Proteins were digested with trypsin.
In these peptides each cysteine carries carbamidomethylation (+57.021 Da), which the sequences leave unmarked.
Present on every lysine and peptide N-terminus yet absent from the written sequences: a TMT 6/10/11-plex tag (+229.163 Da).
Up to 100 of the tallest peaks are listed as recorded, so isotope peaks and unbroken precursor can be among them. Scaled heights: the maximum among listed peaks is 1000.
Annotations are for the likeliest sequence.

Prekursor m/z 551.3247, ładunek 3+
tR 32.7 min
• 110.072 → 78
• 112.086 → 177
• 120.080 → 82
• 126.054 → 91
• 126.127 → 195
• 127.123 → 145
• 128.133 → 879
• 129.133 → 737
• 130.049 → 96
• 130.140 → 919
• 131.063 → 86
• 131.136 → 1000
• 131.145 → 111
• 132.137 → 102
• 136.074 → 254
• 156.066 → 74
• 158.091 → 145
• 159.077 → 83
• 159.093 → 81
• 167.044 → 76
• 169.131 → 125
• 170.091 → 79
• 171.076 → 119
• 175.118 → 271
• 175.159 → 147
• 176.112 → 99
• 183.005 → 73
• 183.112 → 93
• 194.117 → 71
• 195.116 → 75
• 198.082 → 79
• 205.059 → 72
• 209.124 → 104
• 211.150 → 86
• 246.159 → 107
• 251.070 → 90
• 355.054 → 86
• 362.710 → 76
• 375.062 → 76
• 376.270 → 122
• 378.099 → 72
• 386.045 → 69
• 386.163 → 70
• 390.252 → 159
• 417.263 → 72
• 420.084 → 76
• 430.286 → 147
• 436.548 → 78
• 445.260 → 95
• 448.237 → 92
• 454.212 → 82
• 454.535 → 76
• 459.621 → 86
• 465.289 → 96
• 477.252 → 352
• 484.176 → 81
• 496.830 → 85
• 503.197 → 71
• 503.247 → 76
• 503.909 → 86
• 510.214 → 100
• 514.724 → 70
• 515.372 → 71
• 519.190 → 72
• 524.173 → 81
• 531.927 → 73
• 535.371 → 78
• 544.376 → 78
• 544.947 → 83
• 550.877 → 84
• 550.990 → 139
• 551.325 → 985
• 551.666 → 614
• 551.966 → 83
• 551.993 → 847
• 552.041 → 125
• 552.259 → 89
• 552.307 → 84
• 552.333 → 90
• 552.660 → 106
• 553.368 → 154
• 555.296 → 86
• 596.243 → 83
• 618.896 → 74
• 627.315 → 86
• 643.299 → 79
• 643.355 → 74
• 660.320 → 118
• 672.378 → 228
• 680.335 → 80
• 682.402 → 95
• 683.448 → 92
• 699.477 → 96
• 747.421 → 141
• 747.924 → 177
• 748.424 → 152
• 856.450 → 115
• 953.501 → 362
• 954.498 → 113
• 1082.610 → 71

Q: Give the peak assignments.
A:
ion	m/z
immonium R-NH3	112.086
tag reporter	126.127
tag reporter	127.123
tag reporter	128.133
tag reporter	129.133
tag reporter	130.140
tag reporter	131.136
tag reporter	131.145
y1-NH3+	158.091
y1+	175.118
b5-NH3++	390.252
b2+	430.286
y8++	477.252
b7++	496.830
a3+	515.372
prec+++	551.325
b8++	553.368
y9++	555.296
y5-NH3+	643.299
y5+	660.320
b10++	682.402
b4+	699.477
y7+	856.450
y8+	953.501
y8+ M+1	954.498

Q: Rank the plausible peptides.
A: SLIRPPVLEENR (confidence 99%)

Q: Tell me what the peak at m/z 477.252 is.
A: What appears at m/z 477.252 is y8++, namely the last 8 residues (PPVLEENR), charge 2+.

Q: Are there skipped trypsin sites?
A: None present.

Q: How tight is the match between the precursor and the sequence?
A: Theoretical m/z = 551.3279, thus error = -5.9 ppm.